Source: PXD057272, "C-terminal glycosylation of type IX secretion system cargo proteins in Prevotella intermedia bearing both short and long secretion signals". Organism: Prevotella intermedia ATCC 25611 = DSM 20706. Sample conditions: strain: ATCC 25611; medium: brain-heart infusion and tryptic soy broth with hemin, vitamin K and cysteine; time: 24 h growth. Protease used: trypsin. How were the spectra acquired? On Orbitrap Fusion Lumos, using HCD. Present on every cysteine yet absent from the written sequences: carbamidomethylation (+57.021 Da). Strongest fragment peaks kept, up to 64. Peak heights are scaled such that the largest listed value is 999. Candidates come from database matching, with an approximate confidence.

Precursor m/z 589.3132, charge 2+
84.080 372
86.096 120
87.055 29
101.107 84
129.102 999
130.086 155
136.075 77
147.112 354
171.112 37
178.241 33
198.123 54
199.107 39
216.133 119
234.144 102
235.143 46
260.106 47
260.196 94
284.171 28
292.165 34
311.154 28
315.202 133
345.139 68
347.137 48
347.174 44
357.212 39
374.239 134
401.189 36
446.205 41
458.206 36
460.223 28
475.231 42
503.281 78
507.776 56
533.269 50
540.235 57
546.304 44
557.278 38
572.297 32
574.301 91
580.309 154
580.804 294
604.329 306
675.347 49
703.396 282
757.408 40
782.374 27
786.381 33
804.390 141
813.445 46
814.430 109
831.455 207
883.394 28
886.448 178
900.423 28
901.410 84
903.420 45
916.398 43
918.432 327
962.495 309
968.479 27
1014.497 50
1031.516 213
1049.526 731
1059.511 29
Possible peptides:
1) KSMQVTENIK	high
Mods: none
Matched intensity: 85%
Protein: Dipeptidyl-peptidase (PI172_1995, A0AAD1F7Y0)
Position in protein: 527-536
Species: Prevotella intermedia
Order not fixed by the main ion series: none
Peak assignments:
147.112	y1
260.196	y2
374.239	y3
503.281	y4
604.329	y5
703.396	y6
831.455	y7
962.495	y8
1049.526	y9
216.133	b2
347.174	b3
475.231	b4
574.301	b5
675.347	b6
804.390	b7
918.432	b8
1031.516	b9
129.102	y1-18
130.086	y1-17
357.212	y3-17
813.445	y7-18
814.430	y7-17
198.123	b2-18
199.107	b2-17
458.206	b4-17
557.278	b5-17
786.381	b7-18
900.423	b8-18
901.410	b8-17
1014.497	b9-17
101.107	a1
546.304	a5
580.309	p-18^2
580.804	p-17^2
260.106	int(MQ)
345.139	int(TEN)
347.137	int(SMQ)
446.205	int(SMQV)
460.223	int(MQVT)
84.080	K-17 immonium
86.096	L/I immonium
87.055	N immonium